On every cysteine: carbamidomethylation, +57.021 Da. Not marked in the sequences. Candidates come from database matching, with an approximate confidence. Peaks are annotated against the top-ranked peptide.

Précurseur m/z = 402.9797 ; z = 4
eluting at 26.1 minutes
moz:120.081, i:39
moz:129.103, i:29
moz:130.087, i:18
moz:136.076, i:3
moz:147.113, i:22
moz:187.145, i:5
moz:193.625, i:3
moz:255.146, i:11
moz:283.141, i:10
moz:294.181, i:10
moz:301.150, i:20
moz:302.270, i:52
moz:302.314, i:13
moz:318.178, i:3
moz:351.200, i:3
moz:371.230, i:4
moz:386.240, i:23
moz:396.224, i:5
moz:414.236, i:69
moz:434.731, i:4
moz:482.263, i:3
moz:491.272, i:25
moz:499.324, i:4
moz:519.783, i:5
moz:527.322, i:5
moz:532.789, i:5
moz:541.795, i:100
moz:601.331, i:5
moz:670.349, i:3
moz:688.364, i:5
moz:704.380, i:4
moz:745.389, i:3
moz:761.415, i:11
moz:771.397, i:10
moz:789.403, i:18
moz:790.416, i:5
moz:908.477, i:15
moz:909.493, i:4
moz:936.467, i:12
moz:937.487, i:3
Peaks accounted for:
147.113	y1 +K
294.181	y2 +F
482.263	y4 +ST
434.731	y7^2+ +RTE
491.272	y8^2+ +I
541.795	y9^2+ +T
301.150	b3 +KGD
414.236	b4 +I
527.322	b5 +I
371.230	b7^2+ +TI
129.103	y1-18
130.087	y1-17
532.789	y9-18^2+
283.141	b3-18
396.224	b4-18
386.240	a4
499.324	a5
120.081	immonium F
Ranked matches:
1) KGDIITIRTESTFK, probability 0.99
PTMs: none
Formula: C71H121N19O23
Error: +0.9 ppm
Matched intensity: 67%
Bond coverage: 8 of 13
Precursor neutral mass: 1607.890 Da
Residues the ladder does not order: K1-D3, R8-E10, S11-T12

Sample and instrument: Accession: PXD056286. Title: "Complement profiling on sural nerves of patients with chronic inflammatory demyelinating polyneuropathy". The biological material was derived from Homo sapiens. Recorded for this sample: material: sural nerve. Peptides were generated by digestion with trypsin. The instrument was Q Exactive HF, and the fragmentation method was HCD.